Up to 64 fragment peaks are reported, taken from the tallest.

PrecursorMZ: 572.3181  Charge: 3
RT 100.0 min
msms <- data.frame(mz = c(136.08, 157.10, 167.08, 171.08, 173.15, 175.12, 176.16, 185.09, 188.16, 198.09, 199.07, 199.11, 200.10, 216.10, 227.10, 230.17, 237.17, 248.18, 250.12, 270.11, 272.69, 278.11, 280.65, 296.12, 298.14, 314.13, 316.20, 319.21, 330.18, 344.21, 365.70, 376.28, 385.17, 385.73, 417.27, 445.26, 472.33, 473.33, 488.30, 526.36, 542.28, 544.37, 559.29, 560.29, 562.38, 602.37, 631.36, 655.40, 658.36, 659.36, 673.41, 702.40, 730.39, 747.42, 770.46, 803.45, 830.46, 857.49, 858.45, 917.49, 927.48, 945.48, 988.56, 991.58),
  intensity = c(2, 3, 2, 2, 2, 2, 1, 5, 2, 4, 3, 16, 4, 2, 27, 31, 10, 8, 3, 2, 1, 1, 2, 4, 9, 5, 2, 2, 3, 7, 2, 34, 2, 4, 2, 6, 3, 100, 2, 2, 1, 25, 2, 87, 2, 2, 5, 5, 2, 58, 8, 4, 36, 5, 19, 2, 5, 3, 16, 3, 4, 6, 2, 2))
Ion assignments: 376.28 (y1), 473.33 (y2), 237.17 (y2^2), 544.37 (y3), 272.69 (y3^2), 673.41 (y4), 770.46 (y5), 385.73 (y5^2), 857.49 (y6), 344.21 (b1), 445.26 (b2), 560.29 (b3), 659.36 (b4), 730.39 (b5), 858.45 (b6), 945.48 (b7), 526.36 (y3-H2O), 655.40 (y4-H2O), 542.28 (b3-H2O), 927.48 (b7-H2O), 417.27 (a2), 631.36 (a4), 702.40 (a5), 830.46 (a6), 917.49 (a7), 157.10 (internal SP-CO), 167.08 (internal SP-H2O), 185.09 (internal SP), 198.09 (internal QS-H2O), 199.11 (internal PE-CO), 200.10 (internal AQ), 216.10 (internal QS), 227.10 (internal PE), 296.12 (internal SPE-H2O), 298.14 (internal PEA), 314.13 (internal SPE), 385.17 (internal SPEA), 230.17 (cleaved tag)
ID: [TMT6plex]-NTDVAQSPEAPK[TMT6plex]
Reliability: 0.99
PTMs: a TMT 6/10/11-plex tag on the N-terminus and a TMT 6/10/11-plex tag on K12; Molecular formula: C68[13C]8H125N17[15N]2O25; Error: +1.3 ppm; Explained intensity: 90%; Taxon: Homo sapiens

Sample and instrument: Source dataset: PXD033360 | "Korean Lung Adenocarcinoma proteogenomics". The sample was obtained from Homo sapiens. Experimental condition: material: lung tissue; clinical group: never-smoker lung adenocarcinoma without EGFR or ALK alteration; extract: tryptic peptides, high-pH reversed-phase fraction, global proteome; fraction: 23. Enzyme used for proteolysis: trypsin. Instrument = Q Exactive; fragmentation = HCD.